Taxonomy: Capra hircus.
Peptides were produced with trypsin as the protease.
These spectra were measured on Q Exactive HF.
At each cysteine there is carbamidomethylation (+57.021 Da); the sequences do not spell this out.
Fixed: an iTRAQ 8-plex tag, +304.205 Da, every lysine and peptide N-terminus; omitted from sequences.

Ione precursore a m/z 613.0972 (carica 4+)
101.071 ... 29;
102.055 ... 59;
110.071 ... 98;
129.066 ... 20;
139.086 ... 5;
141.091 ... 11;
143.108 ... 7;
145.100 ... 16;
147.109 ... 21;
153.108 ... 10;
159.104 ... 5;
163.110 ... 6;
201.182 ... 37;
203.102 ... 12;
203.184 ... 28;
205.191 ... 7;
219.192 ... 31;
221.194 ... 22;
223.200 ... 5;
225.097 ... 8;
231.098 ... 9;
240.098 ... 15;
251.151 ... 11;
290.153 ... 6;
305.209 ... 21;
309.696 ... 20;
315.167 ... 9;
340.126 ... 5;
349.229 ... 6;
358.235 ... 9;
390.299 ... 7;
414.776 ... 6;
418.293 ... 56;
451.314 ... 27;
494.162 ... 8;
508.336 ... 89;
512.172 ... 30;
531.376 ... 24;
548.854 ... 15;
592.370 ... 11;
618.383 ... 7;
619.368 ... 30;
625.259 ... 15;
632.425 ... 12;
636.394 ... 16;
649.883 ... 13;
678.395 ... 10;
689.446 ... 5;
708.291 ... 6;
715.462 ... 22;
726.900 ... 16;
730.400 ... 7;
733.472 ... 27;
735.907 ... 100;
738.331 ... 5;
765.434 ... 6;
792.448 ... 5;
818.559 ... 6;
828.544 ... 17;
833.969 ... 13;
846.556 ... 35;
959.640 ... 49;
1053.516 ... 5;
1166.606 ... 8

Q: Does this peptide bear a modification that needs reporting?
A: No modifications to list.

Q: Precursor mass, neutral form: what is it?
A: It is 2448.360 Da, since (m/z − 1.00728) × 4 gives that value.

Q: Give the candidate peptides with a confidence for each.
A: LLTTILHSDGDLTEQGK
Estimated probability: 99%
Not ruled out: none

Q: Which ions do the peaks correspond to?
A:
101.071 imm Q
102.055 imm E
110.071 imm H
203.102 internal TT
225.097 internal HS
231.098 internal TE
251.151 internal LH
305.209 intact tag
340.126 internal HSD
390.299 a1+
418.293 b1+
451.314 y1+
508.336 y2+
531.376 b2+
548.854 b7++
592.370 b8++
618.383 y3-H2O+
619.368 y3-NH3+
632.425 b3+
636.394 y3+
649.883 b9++
678.395 b10++
715.462 b4-H2O+
726.900 b11-H2O++
733.472 b4+
735.907 b11++
765.434 y4+
792.448 b12++
818.559 a5+
828.544 b5-H2O+
833.969 b13-H2O++
846.556 b5+
959.640 b6+

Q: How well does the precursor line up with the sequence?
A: The calculated m/z is 613.0994, so the error is -3.6 ppm.

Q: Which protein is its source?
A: PDS5 cohesin associated factor B (PDS5B, A0A452DTN3), residues 853 to 869.

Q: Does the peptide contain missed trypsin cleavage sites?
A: None were missed.